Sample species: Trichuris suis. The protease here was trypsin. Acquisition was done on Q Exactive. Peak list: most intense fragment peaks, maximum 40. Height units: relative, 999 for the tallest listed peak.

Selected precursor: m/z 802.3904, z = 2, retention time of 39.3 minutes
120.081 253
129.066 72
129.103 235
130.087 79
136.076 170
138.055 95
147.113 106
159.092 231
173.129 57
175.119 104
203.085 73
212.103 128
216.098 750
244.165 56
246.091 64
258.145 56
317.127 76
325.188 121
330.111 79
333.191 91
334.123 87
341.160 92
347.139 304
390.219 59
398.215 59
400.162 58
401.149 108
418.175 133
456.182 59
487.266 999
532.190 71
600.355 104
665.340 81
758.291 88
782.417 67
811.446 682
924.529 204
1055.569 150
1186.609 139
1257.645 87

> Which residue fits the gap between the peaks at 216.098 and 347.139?
The two peaks differ by 131.041; this matches methionine (M), residue mass 131.040.

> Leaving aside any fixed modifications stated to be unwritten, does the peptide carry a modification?
Modifications to report: none.

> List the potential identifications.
{"TNMAMMLPNLPGWK": "secure, 99%"}

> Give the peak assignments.
y1	147.113
y2	333.191
y3	390.219
y4	487.266
y5	600.355
y7	811.446
y8	924.529
y9	1055.569
y10	1186.609
y11	1257.645
b2	216.098
b3	347.139
b4	418.175
y1-H2O	129.103
y1-NH3	130.087
b3-NH3	330.111
b4-H2O	400.162
b4-NH3	401.149
b5-NH3	532.190
internal MA	203.085
internal PN	212.103
internal NM	246.091
internal NMA	317.127
internal LPN	325.188
internal MAM	334.123
internal PGW	341.160
internal PNLPGW	665.340
W immonium	159.092

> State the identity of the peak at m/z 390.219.
The signal at m/z 390.219 is annotated y3: the last 3 residues (GWK), charge 1+.

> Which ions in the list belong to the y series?
y1, y2, y3, y4, y5, y7, y8, y9, y10 and y11.